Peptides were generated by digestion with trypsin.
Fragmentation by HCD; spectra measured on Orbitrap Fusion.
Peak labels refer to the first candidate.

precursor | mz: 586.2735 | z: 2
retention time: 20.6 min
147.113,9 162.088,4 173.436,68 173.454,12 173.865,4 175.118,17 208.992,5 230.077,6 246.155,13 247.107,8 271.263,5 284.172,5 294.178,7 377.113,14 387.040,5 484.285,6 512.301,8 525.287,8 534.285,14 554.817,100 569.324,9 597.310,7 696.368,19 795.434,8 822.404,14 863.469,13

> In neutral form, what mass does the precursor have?
M = (m/z − 1.00728) × 2 = 1170.532 Da.

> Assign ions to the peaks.
y1: 147.113
b2: 230.077
y2: 284.172
b3: 377.113
y4: 484.285
y6: 696.368
y7: 795.434

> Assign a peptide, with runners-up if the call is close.
DNM[+15.9949]VPDLSHK, very high

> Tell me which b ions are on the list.
b2 and b3.

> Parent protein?
Protein translocase subunit SecA 2 (secA2, Q183M9), residues 187 to 196.

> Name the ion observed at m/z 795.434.
Identity of m/z 795.434: y7 - the last 7 residues (VPDLSHK), charge 1+.